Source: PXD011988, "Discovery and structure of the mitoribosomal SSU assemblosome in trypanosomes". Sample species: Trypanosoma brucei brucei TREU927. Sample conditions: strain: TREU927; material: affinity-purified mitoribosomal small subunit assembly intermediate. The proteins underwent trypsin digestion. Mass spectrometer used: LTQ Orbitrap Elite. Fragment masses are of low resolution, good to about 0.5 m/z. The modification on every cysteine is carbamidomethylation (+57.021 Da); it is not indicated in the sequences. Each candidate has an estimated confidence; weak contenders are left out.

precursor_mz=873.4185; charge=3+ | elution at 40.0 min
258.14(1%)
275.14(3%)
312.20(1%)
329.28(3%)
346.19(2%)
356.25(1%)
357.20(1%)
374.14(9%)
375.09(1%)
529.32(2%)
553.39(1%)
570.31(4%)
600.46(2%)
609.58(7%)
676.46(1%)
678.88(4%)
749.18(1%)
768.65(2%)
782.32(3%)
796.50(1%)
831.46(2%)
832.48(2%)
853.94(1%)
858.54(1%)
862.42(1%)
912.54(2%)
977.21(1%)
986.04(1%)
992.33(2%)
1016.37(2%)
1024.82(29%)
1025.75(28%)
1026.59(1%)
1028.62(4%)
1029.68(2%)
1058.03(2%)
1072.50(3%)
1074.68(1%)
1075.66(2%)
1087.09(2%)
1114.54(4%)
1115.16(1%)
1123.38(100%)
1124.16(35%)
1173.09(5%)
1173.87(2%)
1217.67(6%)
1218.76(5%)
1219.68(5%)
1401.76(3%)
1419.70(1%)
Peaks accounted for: y10 at 1217.67; y18(2+) at 1024.82; y20(2+) at 1123.38; y21(2+) at 1173.09; y21(3+) at 782.32; b2 at 275.14; b3 at 374.14; b5 at 570.31; b13 at 1401.76; b3 isotope at 375.09; y10 isotope at 1218.76
Best candidate: CNVPVPGATNIYDPHTSWPHVEK
Confidence: 0.90
Runners-up: nothing close
Precursor error: -1.8 ppm
Intensity explained: 55%
Backbone bonds with an ion: 4 of 22
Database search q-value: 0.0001
Protein match: LysM domain-containing protein (Tb05.45E22.300, Q57Z45)
Protein positions: 341-363
Species: Trypanosoma brucei
Neutral mass: 2617.234 Da
Residues whose order the peaks leave open: C1-N2, P4-V5, P6-D13, P14-K23